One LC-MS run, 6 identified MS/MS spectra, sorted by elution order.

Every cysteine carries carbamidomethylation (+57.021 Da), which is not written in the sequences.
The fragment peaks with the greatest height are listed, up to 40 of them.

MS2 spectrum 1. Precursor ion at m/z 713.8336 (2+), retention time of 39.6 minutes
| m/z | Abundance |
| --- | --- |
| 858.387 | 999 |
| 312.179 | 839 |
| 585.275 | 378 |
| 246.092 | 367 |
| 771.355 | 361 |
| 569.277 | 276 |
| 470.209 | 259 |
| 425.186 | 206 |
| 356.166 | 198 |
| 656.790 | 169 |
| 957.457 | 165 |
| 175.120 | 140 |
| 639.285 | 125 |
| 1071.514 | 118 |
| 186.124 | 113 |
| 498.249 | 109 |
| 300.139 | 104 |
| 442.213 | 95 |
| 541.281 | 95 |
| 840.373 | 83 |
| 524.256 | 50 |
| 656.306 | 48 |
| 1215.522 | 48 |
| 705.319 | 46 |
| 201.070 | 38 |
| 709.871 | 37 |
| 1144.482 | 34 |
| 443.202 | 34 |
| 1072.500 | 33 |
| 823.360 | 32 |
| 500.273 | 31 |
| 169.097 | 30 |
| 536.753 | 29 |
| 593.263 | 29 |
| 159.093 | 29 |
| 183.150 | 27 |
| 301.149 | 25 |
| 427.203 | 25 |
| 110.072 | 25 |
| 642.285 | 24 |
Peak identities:
y1: 175.120
y2: 312.179
y3: 427.203
y4: 498.249
y5: 585.275
y6: 771.355
y7: 858.387
y8: 957.457
b3: 356.166
b4: 470.209
b5: 569.277
b6: 656.306
y7-H2O: 840.373
y10-NH3^2: 593.263
b6-NH3: 639.285
a4: 442.213
a5: 541.281
precursor-NH3^2: 705.319
internal-MN: 246.092
internal-NVS: 301.149
Imm-H: 110.072
Imm-W: 159.093
Putative IDs:
1) (-17.03)-QIMNVSWSADHR	99%
Mass error: +4.7 ppm | Backbone bonds with an ion: 9 of 11 | From protein: Lipoamide acyltransferase component of branched-chain alpha-keto acid dehydrogenase complex, mitochondrial (DBT, P11182) | Species: Homo sapiens

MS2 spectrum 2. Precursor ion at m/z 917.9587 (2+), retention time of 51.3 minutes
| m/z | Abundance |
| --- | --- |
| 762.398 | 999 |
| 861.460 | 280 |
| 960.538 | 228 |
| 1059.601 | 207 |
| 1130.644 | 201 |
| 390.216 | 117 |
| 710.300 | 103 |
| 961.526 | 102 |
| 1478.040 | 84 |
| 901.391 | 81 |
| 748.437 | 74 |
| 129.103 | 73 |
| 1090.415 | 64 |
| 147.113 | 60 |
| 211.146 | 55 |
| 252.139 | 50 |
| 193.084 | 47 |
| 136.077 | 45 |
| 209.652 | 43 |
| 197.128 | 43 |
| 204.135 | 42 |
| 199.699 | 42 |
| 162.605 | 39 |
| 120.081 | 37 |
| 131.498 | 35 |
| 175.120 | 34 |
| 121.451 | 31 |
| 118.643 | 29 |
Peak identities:
y1: 147.113
y2: 204.135
y3: 390.216
y7: 762.398
y8: 861.460
y9: 960.538
y10: 1059.601
y11: 1130.644
y1-H2O: 129.103
internal-VP: 197.128
Imm-F: 120.081
Putative IDs:
1) GTEDNSTAVVVPFGAWGK	90%
Mass error: +7.1 ppm | Backbone bonds with an ion: 8 of 17 | From protein: Protein phosphatase Mn(2+)-dependent 1K (PPM1K, Q8N3J5) | Species: Homo sapiens

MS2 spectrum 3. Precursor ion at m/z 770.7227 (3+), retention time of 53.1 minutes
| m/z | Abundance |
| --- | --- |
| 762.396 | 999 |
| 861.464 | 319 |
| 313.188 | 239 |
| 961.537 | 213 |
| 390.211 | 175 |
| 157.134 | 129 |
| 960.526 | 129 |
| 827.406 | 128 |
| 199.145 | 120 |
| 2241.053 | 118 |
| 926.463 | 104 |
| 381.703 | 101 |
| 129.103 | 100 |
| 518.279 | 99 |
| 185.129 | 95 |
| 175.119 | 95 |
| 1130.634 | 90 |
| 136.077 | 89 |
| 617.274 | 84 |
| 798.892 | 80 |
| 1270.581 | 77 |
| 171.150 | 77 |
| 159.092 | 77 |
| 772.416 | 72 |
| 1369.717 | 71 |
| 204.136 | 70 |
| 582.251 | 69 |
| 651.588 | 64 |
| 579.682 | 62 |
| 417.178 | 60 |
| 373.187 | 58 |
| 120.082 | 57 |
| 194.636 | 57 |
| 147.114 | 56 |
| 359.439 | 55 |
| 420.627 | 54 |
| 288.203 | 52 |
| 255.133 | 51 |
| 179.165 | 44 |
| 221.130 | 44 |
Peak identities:
y1: 147.114
y2: 204.136
y3: 390.211
y5: 518.279
y7: 762.396
y7^2: 381.703
y8: 861.464
y9: 960.526
y11: 1130.634
b2: 185.129
b3: 313.188
y1-H2O: 129.103
y3-NH3: 373.187
a2: 157.134
internal-VV-CO: 171.150
internal-VV: 199.145
Imm-F: 120.082
Imm-Y: 136.077
Imm-W: 159.092
Putative IDs:
1) AIQYGTEDNSTAVVVPFGAWGK	90%
Mass error: +5.8 ppm | Backbone bonds with an ion: 10 of 21 | From protein: Protein phosphatase Mn(2+)-dependent 1K (PPM1K, Q8N3J5) | Species: Homo sapiens

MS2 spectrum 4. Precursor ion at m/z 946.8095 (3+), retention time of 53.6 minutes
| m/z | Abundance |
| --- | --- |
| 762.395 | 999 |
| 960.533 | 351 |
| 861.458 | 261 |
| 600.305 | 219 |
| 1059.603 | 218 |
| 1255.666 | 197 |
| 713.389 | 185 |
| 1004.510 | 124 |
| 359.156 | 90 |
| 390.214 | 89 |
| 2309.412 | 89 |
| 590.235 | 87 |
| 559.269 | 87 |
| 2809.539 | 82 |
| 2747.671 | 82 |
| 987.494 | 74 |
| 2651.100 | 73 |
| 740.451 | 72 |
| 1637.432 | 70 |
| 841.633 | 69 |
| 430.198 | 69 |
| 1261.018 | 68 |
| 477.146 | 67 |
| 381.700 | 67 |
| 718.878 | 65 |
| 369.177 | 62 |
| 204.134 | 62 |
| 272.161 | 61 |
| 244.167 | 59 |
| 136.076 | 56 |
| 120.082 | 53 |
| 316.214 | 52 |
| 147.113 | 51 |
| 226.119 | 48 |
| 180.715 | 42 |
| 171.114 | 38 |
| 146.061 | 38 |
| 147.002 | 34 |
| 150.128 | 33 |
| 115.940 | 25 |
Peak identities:
y1: 147.113
y2: 204.134
y3: 390.214
y7: 762.395
y7^2: 381.700
y8: 861.458
y9: 960.533
y10: 1059.603
b2: 171.114
b3: 272.161
b6: 600.305
b7: 713.389
b9: 1004.510
b9-NH3: 987.494
a3: 244.167
internal-TEQ: 359.156
internal-TEQA: 430.198
internal-PFGAW: 559.269
Imm-F: 120.082
Imm-Y: 136.076
Putative IDs:
1) AVTEQAIQYGTEDNSTAVVVPFGAWGK	90%
Mass error: +6.9 ppm | Backbone bonds with an ion: 12 of 26 | From protein: Protein phosphatase Mn(2+)-dependent 1K (PPM1K, Q8N3J5) | Species: Homo sapiens

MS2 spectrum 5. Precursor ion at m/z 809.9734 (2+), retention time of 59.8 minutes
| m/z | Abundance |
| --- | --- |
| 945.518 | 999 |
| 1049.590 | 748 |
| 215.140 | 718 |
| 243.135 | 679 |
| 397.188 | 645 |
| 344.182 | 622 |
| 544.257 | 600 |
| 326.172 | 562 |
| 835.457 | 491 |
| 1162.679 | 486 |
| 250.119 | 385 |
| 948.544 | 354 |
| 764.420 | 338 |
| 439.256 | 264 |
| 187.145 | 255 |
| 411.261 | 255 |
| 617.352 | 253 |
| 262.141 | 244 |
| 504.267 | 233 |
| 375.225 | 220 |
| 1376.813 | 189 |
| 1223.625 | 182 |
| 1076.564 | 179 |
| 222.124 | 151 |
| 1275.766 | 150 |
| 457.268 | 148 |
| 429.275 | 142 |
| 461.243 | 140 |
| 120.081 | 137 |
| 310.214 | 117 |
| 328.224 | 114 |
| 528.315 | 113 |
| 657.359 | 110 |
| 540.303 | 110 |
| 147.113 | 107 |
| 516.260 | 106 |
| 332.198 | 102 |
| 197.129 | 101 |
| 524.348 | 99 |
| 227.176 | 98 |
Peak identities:
y1: 147.113
y2: 262.141
y3: 375.225
y4: 504.267
y5: 617.352
y6: 764.420
y7: 835.457
y8: 948.544
y9: 1049.590
y10: 1162.679
y11: 1275.766
y12: 1376.813
b2: 243.135
b3: 344.182
b4: 457.268
b3-H2O: 326.172
b4-H2O: 439.256
a2: 215.140
a4: 429.275
internal-LL: 227.176
internal-TLL-H2O: 310.214
internal-TLL: 328.224
internal-LAF: 332.198
internal-AFLE: 461.243
Imm-F: 120.081
Putative IDs:
1) LETLLTLAFLEIDK	99%
Mass error: +5.8 ppm | Backbone bonds with an ion: 12 of 13 | From protein: Protein phosphatase Mn(2+)-dependent 1K (PPM1K, Q8N3J5) | Species: Homo sapiens

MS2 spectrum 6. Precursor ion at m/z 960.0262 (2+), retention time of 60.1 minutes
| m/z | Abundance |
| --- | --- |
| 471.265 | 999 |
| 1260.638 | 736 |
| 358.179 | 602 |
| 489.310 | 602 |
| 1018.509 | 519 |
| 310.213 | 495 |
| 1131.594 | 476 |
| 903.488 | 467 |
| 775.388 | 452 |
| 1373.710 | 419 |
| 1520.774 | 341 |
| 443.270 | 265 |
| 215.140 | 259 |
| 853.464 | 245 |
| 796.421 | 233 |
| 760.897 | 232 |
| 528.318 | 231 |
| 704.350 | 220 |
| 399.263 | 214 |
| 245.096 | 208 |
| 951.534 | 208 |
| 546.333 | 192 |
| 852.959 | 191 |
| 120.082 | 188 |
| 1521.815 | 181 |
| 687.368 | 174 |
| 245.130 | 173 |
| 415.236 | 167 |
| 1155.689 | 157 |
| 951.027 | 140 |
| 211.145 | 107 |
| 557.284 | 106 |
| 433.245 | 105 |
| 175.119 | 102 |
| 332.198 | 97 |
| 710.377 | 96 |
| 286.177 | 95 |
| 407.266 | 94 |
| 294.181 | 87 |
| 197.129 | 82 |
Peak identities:
y1: 175.119
y5: 557.284
y6: 704.350
y7: 775.388
y8: 903.488
y9: 1018.509
y10: 1131.594
y11: 1260.638
y12: 1373.710
y12^2: 687.368
y13: 1520.774
y13^2: 760.897
y14^2: 796.421
y15^2: 852.959
b2: 215.140
b4: 399.263
b5: 546.333
b2-H2O: 197.129
b3-H2O: 310.213
b5-H2O: 528.318
precursor-H2O^2: 951.027
internal-TLA: 286.177
internal-LAF: 332.198
internal-TLAF: 433.245
Imm-F: 120.082
y15^2 iso1: 853.464
precursor-H2O^2 iso1: 951.534
Putative IDs:
1) LTLAFLEIDKAFSSHAR	99%
Mass error: +3.4 ppm | Backbone bonds with an ion: 12 of 16 | From protein: Protein phosphatase Mn(2+)-dependent 1K (PPM1K, Q8N3J5) | Species: Homo sapiens

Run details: The sample was sourced from Homo sapiens. MS/MS fragmentation: HCD.